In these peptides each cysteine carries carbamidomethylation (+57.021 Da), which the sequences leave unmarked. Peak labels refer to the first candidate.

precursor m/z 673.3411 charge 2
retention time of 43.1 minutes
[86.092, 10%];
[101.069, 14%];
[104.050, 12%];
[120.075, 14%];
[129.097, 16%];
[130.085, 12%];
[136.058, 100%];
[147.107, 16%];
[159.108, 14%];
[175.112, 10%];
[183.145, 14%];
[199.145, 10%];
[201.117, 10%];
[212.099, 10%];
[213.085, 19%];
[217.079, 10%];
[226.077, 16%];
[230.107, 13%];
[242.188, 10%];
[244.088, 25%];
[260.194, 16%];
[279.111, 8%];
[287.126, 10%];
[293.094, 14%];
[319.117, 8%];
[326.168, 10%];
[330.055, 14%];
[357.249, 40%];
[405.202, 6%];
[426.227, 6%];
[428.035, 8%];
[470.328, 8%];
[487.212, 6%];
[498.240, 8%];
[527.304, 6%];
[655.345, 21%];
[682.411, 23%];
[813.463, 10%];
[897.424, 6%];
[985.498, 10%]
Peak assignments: 147.107: y1 +K; 260.194: y2 +L; 357.249: y3 +P; 470.328: y4 +L; 682.411: y6 +PD; 813.463: y7 +M; 985.498: y9 +GD; 130.085: y1-NH3; 242.188: y2-H2O; 244.088: b3-H2O; 326.168: int PDL; 104.050: immonium M
Leading candidate: SSSVGDMPDLPLK, confident
PTMs: none; Molecular formula: C57H96N14O21S; Bond coverage: 7 of 12

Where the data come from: Proteins were digested with trypsin.